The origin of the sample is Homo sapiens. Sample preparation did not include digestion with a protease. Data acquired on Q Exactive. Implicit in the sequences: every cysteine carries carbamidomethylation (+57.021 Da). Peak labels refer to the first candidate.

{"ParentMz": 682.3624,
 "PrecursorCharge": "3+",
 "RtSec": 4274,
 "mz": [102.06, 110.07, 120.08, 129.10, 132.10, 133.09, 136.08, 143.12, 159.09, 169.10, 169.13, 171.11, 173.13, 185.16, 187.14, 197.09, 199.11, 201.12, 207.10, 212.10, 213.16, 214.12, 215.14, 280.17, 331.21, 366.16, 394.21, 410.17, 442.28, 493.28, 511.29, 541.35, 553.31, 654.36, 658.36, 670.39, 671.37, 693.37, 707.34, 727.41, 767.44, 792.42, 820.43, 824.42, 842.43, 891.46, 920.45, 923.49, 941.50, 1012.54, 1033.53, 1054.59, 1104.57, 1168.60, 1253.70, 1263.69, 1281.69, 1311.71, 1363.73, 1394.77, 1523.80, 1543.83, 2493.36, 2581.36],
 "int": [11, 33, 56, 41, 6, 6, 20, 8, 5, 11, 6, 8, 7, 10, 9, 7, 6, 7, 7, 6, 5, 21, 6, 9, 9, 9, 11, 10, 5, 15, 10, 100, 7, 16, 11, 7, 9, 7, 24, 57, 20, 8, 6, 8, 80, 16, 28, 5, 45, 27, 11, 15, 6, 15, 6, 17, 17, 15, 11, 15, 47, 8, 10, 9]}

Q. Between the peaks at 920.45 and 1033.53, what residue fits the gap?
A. The spacing of 113.08 matches leucine or isoleucine (L/I), whose residue mass is 113.08.

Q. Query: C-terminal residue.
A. Valine, written V.

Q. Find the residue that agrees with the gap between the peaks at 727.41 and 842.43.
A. The match is aspartate (D): gap 115.02, residue mass 115.03.

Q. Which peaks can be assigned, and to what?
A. y_5 541.35, y_8 842.43, y_7 727.41, immonium F 120.08, y_9 941.50, b_8 920.45, y_10 1012.54, int. PTVFFD 707.34, b_2 214.12, b_5-18 493.28, b_9 1033.53, immonium E 102.06, b_4-18 394.21, b_6 658.36, b_5 511.29, int. FFD 410.17, y_3 331.21, y_8-18 824.42, int. AV 171.11, int. AV-28 143.12, int. TV-28 173.13, int. TV 201.12, b_2-17 197.09, y_6 670.39, b_10 1104.57, int. NP 212.10, int. PT 199.11, y_9-18 923.49

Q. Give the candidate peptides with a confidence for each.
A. VNPTVFFDIAVDGEPLGRV (99%)